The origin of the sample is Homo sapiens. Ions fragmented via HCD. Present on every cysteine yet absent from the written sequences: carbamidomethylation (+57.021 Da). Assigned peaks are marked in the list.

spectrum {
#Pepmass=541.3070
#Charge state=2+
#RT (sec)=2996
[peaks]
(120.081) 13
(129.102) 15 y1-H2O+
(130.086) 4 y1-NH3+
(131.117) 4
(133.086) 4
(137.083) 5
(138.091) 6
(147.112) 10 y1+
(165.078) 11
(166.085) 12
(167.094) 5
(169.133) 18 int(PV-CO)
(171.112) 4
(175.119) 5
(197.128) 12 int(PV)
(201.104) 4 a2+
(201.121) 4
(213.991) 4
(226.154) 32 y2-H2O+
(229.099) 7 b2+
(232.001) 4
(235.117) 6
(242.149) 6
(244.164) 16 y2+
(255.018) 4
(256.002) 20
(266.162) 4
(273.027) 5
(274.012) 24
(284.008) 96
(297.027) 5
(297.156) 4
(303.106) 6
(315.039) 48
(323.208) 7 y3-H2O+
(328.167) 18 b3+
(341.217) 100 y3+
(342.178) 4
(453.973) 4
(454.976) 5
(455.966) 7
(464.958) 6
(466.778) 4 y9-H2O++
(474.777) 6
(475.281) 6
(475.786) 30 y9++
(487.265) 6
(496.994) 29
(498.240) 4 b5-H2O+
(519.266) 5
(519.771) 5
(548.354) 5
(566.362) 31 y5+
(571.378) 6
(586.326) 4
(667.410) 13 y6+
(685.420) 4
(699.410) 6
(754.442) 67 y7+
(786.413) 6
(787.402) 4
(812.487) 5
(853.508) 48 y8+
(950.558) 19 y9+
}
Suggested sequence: MPVSTPKPPK
Estimated probability: 0.99
Other possibilities: none close
Mods: none | Monoisotopic mass: 1080.6002 Da | Share of listed intensity explained: 52% | Measured neutral mass: 1080.599 Da | Order not fixed by the main ion series: P6-K7